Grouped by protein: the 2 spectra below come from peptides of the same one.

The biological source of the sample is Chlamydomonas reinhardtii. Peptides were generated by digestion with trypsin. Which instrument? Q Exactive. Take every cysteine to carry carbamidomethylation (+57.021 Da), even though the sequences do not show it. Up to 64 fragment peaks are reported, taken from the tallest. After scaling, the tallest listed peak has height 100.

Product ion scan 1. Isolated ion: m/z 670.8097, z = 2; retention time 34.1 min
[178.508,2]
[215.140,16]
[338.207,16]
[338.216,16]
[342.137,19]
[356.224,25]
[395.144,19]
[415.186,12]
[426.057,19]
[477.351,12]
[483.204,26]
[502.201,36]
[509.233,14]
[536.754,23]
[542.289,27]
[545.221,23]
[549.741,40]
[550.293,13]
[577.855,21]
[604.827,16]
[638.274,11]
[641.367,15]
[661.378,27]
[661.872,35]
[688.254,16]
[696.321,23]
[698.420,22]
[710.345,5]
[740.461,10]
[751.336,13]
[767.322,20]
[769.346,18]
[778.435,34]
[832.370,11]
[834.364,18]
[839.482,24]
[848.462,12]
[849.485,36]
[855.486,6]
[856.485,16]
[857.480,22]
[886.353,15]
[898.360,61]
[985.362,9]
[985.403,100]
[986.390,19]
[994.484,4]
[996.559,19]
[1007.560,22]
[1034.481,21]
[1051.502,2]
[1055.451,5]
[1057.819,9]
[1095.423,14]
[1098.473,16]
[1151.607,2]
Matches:
1) ELLSMEEM(ox)NTK 99%
Fragment matches: 985.403 -> y8 | 898.360 -> y7 | 549.741 -> y9 2+ | 1034.481 -> y9-CH4SO | 767.322 -> y6 | 834.364 -> y7-CH4SO | 338.207 -> b3-H2O | 215.140 -> a2 | 1098.473 -> y9 | 509.233 -> y4 | 638.274 -> y5 | 832.370 -> b7

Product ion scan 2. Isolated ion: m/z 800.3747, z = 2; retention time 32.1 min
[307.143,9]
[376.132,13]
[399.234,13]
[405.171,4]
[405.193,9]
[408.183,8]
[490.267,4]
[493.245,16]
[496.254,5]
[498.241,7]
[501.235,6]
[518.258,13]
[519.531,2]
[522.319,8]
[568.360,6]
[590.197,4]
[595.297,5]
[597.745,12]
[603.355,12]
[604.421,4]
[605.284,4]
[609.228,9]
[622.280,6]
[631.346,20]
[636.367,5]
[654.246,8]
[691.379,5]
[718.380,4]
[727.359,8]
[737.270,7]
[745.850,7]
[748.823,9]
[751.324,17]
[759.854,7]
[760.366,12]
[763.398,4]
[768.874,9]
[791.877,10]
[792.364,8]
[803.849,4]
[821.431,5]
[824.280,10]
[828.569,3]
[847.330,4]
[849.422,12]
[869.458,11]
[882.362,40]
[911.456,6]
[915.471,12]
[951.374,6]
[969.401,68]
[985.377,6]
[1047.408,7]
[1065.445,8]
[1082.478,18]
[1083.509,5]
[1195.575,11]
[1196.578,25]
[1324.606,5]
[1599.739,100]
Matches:
1) M(ox)KELLSMEEMNTK 99%
Fragment matches: 1599.739 -> precursor | 969.401 -> y8 | 882.362 -> y7 | 631.346 -> b5 | 1082.478 -> y9 | 751.324 -> y6 | 493.245 -> y4 | 518.258 -> b4 | 603.355 -> a5 | 849.422 -> b7 | 1195.575 -> y10 | 791.877 -> precursor-NH3 2+ | 1065.445 -> y9-NH3 | 622.280 -> y5 | 501.235 -> b4-NH3 | 951.374 -> y8-H2O | 1324.606 -> y11 | 490.267 -> a4 | 718.380 -> b6

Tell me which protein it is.
Uncharacterized protein (CHLRE_02g077200v5, A0A2K3E093).

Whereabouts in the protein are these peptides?
MKELLSMEEMNTK (1-13), ELLSMEEMNTK (3-13).

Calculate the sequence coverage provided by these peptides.
5% of the sequence (13 out of 273 residues).